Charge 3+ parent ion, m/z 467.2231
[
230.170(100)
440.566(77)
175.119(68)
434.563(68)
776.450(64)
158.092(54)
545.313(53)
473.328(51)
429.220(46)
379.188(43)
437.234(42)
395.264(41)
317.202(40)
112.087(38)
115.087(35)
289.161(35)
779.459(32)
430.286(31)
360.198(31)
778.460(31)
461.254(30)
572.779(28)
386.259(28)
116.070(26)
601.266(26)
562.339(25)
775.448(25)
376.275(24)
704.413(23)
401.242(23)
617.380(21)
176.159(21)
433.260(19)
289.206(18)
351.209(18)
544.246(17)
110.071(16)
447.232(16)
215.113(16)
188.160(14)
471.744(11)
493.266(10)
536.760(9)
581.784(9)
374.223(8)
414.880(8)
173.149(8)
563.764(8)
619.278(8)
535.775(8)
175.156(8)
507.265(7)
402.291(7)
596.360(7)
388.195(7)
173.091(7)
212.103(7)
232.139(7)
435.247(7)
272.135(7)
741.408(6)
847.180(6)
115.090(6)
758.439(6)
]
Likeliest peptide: [TMT6plex]-SLDRGDS[Phospho]AGGR [0.99]
Bond coverage: 10 of 10; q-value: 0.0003; Protein: Uncharacterized protein (CHLRE_17g727050v5, A0A2K3CQQ8); Species: Chlamydomonas reinhardtii; Residues whose order the peaks leave open: none
Annotation:
[
230.170(100) intact tag
440.566(77) ?
175.119(68) y(1)
434.563(68) prec-H3PO4^3+
776.450(64) ?
158.092(54) y(1)-NH3
545.313(53) b(3)
473.328(51) ?
429.220(46) y(5)-H3PO4
379.188(43) y(8)-H3PO4^2+
437.234(42) b(6)^2+
395.264(41) ?
317.202(40) b(1)
112.087(38) R-NH3 immonium
115.087(35) ?
289.161(35) y(3)
779.459(32) ?
430.286(31) b(2)
360.198(31) y(4)
778.460(31) ?
461.254(30) ?
572.779(28) ?
386.259(28) ?
116.070(26) ?
601.266(26) y(7)-H3PO4
562.339(25) ?
775.448(25) ?
376.275(24) ?
704.413(23) ?
401.242(23) ?
617.380(21) ?
176.159(21) ?
433.260(19) ?
289.206(18) a(1)
351.209(18) b(4)^2+
544.246(17) y(6)-H3PO4
110.071(16) ?
447.232(16) ?
215.113(16) y(2)-NH3
188.160(14) ?
471.744(11) b(7)-H3PO4^2+
493.266(10) ?
536.760(9) ?
581.784(9) ?
374.223(8) ?
414.880(8) ?
173.149(8) ?
563.764(8) ?
619.278(8) ?
535.775(8) b(9)-H3PO4^2+
175.156(8) ?
507.265(7) b(8)-H3PO4^2+
402.291(7) a(2)
596.360(7) ?
388.195(7) ?
173.091(7) ?
212.103(7) ?
232.139(7) y(2)
435.247(7) ?
272.135(7) y(3)-NH3
741.408(6) b(5)-NH3
847.180(6) ?
115.090(6) ?
758.439(6) b(5)
]

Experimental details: The origin of the sample is Chlamydomonas reinhardtii. Recorded for this sample: method: TMT 6-plex, Q Exactive Plus. Peptides were generated by digestion with trypsin. Acquired with HCD fragmentation.